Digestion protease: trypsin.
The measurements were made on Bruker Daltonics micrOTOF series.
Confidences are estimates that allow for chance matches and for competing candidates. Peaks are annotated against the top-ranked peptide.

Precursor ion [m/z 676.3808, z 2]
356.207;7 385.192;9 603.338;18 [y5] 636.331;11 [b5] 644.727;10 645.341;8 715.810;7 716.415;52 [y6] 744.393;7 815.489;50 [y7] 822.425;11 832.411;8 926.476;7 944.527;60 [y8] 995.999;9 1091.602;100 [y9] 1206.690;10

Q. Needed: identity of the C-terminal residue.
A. K (lysine).

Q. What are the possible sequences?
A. FLFEVLDEVLK (99%)

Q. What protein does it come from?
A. NADH:flavin oxidoreductase/NADH oxidase N-terminal domain-containing protein (Poli38472_007939, A0A8K1FMX7, Pythium oligandrum), residues 216 to 226.

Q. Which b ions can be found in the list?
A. b5.

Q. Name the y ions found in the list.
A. y5, y6, y7, y8 and y9.